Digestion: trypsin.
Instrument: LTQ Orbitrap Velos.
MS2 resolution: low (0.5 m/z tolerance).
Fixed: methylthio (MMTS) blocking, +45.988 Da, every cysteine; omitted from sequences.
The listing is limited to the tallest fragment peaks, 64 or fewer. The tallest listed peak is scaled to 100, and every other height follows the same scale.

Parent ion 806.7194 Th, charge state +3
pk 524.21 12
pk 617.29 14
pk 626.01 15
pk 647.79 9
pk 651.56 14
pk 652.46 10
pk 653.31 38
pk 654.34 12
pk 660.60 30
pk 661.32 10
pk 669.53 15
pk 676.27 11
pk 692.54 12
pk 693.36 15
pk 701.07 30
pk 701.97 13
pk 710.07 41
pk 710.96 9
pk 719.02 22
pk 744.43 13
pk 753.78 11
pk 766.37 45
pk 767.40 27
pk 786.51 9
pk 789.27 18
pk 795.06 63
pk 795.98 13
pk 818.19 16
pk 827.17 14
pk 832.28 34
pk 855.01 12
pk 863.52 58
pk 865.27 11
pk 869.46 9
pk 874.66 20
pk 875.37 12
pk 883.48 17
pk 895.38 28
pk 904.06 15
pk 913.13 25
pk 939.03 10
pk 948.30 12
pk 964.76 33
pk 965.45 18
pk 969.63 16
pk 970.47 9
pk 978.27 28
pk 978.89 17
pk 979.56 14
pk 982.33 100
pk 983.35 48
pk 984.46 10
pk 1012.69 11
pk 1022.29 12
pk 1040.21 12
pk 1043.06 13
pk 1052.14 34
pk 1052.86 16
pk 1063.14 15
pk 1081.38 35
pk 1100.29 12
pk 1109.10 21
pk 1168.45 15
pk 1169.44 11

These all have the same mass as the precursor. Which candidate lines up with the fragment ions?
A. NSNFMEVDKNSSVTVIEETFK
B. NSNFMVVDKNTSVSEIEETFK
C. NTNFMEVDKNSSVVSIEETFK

Answer: B

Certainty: secure, 99%
Marked peaks:
524.21,y(4)
626.01,b(11)++
653.31,y(5)
654.34,y(5) isotope
669.53,b(12)++
676.27,b(6)-NH3
692.54,y(12)++
719.02,b(13)++
766.37,y(6)
767.40,y(6) isotope
863.52,y(15)++
883.48,b(16)++
895.38,y(7)
913.13,y(16)++
982.33,y(8)
983.35,y(8) isotope
1012.69,b(18)++
1052.14,y(18)++
1063.14,b(19)++
1081.38,y(9)
1109.10,y(19)++
1168.45,y(10)
1169.44,y(10) isotope